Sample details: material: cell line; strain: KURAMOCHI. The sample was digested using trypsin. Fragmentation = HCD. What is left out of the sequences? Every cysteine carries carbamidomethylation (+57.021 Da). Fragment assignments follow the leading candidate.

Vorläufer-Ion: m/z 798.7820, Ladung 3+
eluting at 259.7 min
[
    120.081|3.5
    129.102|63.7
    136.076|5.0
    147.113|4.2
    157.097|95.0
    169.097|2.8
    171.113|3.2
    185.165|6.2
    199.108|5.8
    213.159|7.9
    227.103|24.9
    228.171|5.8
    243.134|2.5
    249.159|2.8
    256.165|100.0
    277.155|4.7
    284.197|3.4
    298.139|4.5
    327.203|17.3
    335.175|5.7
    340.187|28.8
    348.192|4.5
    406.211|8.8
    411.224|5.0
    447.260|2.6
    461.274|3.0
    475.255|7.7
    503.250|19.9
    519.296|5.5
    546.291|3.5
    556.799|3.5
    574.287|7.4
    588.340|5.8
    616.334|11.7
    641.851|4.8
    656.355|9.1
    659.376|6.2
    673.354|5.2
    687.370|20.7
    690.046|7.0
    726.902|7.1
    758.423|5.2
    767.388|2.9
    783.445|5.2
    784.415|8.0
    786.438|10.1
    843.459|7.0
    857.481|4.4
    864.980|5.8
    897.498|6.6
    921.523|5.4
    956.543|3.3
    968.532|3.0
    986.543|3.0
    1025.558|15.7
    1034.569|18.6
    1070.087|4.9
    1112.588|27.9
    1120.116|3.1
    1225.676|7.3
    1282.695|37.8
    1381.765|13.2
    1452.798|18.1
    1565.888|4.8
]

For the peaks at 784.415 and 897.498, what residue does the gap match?
Measured gap 113.083 versus residue mass 113.084: a match to leucine or isoleucine (L/I).

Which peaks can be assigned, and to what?
147.11 (y(1) +K) | 335.18 (y(3) +GM) | 406.21 (y(4) +A) | 519.30 (y(5) +L) | 656.36 (y(6) +H) | 784.42 (y(7) +Q) | 897.50 (y(8) +I) | 968.53 (y(9) +A) | 1025.56 (y(10) +G) | 1112.59 (y(11) +S) | 556.80 (y(11)^2) | 1225.68 (y(12) +I) | 1282.70 (y(13) +G) | 641.85 (y(13)^2) | 1381.77 (y(14) +V) | 1452.80 (y(15) +A) | 726.90 (y(15)^2) | 1565.89 (y(16) +I) | 783.45 (y(16)^2) | 864.98 (y(17)^2 +Y) | 921.52 (y(18)^2 +L) | 1034.57 (y(20)^2 +PE) | 690.05 (y(20)^3) | 1070.09 (y(21)^2 +A) | 157.10 (b(1) +[Carbamyl]-I) | 256.17 (b(2) +V) | 327.20 (b(3) +A) | 767.39 (y(7)-NH3) | 986.54 (b(19)-NH3^2) | 129.10 (a(1)) | 228.17 (a(2)) | 169.10 (int(AP)) | 171.11 (int(VA)) | 199.11 (int(PE-CO)) | 227.10 (int(PE)) | 243.13 (int(EL)) | 249.16 (int(LY-CO)) | 277.16 (int(LY)) | 284.20 (int(IAV)) | 298.14 (int(APE)) | 340.19 (int(PEL)) | 348.19 (int(YIA)) | 411.22 (int(APEL)) | 447.26 (int(YIAV)) | 461.27 (int(LYIA)) | 503.25 (int(PELY)) | 616.33 (int(PELYI)) | 687.37 (int(PELYIA)) | 136.08 (imm(Y))

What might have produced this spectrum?
[Carbamyl]-IVAPELYIAVGISGAIQHLAGMK, very strong